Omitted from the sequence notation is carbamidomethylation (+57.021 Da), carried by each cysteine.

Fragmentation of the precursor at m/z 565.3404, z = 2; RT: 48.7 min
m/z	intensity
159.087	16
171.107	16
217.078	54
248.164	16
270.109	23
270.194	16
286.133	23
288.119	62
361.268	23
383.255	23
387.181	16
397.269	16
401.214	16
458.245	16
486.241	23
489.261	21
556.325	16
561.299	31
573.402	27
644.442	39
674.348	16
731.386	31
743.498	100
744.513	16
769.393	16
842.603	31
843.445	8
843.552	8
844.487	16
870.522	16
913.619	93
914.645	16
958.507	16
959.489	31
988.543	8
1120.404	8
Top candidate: SEAVVAVLLTK - confident, 99%
Elemental formula: C51H92N12O16; Calculated mass: 1128.6754 Da; Matched intensity: 56%; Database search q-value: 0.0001; Observed mass: 1128.666 Da; Order taken from the database: S1-E2, V7-L9, T10-K11
Fragment annotation: 248.164 y2+, 573.402 y5+, 644.442 y6+, 743.498 y7+, 842.603 y8+, 913.619 y9+, 217.078 b2+, 288.119 b3+, 387.181 b4+, 486.241 b5+, 270.109 b3-H2O+, 556.325 precursor-H2O++, 744.513 y7+ isotope

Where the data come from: Protease: trypsin.